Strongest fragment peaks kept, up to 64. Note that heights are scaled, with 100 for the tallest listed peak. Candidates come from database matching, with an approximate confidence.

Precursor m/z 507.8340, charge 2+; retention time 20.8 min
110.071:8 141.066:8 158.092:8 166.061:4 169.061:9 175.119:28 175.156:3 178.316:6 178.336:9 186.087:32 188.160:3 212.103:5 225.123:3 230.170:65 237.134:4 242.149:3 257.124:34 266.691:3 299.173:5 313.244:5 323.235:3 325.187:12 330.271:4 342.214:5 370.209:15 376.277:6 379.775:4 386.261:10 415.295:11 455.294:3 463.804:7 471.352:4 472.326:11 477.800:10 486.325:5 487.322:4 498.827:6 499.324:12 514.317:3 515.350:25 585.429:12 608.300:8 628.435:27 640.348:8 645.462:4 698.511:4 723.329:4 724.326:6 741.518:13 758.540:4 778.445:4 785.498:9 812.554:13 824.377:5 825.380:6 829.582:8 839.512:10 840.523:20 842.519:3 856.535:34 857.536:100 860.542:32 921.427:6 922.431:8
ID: ANALIK(tmt)R
Confidence in the match: 80%
Matched peaks:
110.071 8 none
141.066 8 none
158.092 8 a2
166.061 4 none
169.061 9 b2-17
175.119 28 y1
175.156 3 none
178.316 6 none
178.336 9 none
186.087 32 b2
188.160 3 none
212.103 5 none
225.123 3 none
230.170 65 tag ion
237.134 4 none
242.149 3 none
257.124 34 b3
266.691 3 none
299.173 5 int. NAL
313.244 5 none
323.235 3 none
325.187 12 none
330.271 4 none
342.214 5 a4
370.209 15 b4
376.277 6 none
379.775 4 y4(2+)
386.261 10 none
415.295 11 y5(2+)
455.294 3 none
463.804 7 y6-17(2+)
471.352 4 none
472.326 11 none
477.800 10 none
486.325 5 none
487.322 4 none
498.827 6 p-18(2+)
499.324 12 p-17(2+)
514.317 3 none
515.350 25 y2-17
585.429 12 none
608.300 8 none
628.435 27 y3-17
640.348 8 none
645.462 4 y3
698.511 4 none
723.329 4 none
724.326 6 none
741.518 13 y4-17
758.540 4 y4
778.445 4 none
785.498 9 none
812.554 13 y5-17
824.377 5 none
825.380 6 none
829.582 8 y5
839.512 10 none
840.523 20 none
842.519 3 none
856.535 34 none
857.536 100 none
860.542 32 none
921.427 6 none
922.431 8 none

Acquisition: The sample is from Homo sapiens. Sample conditions: material: cultured cells. The sample was digested using trypsin. The measurements used Orbitrap Fusion Lumos as the mass spectrometer and HCD for fragmentation.